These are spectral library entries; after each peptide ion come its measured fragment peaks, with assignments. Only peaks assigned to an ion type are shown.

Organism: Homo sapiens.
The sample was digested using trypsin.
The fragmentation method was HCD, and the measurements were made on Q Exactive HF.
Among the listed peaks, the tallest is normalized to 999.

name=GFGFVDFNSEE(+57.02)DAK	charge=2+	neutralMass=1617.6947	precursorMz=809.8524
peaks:
120.081  999 [Imm-F];
129.102  174 [y1-H2O];
130.087  80 [y1-NH3];
147.113  123 [y1];
177.102  908 [a2];
205.097  773 [b2];
218.151  191 [y2];
219.149  189 [FV-CO internal];
234.123  66 [a3];
247.144  108 [FV internal];
262.118  899 [b3];
304.166  137 [GFV internal];
333.177  186 [y3];
352.166  51 [FGF internal];
381.192  586 [a4];
409.186  235 [b4];
480.261  201 [a5];
508.255  62 [b5];
519.240  123 [y4];
605.272  68 [b6-H2O];
648.290  78 [y5];
735.314  296 [y6];
832.334  53 [y7-NH3];
849.358  362 [y7];
996.425  346 [y8];
1093.438  51 [y9-H2O];
1094.430  56 [y9-NH3];
1111.455  798 [y9];
1210.524  477 [y10]
How sure: 85%

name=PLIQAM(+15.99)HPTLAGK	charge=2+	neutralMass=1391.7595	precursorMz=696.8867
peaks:
129.102  196 [y1-H2O];
130.086  54 [y1-NH3];
147.113  112 [y1];
183.149  617 [a2];
186.124  143 [y2-H2O];
204.134  271 [y2];
211.144  999 [b2];
242.150  101 [IQ internal];
275.172  210 [y3];
324.229  175 [b3];
388.255  60 [y4];
452.287  98 [b4];
503.267  44 [b9++];
523.321  70 [b5];
526.766  69 [y10-NH3++];
550.802  46 [b10-H2O++];
559.816  132 [y11-CH4SO++];
586.356  352 [y6];
591.820  174 [y11++];
664.890  278 [p-CH4SO++];
705.396  57 [y7-H2O];
723.412  96 [y7];
743.420  50 [b7-CH4SO];
807.420  83 [b7];
870.448  82 [y8];
877.487  196 [y9-CH4SO];
941.491  146 [y9];
1051.547  63 [y10-H2O];
1052.519  98 [y10-NH3];
1069.540  96 [y10];
1118.639  119 [y11-CH4SO];
1182.625  126 [y11]
How sure: 99%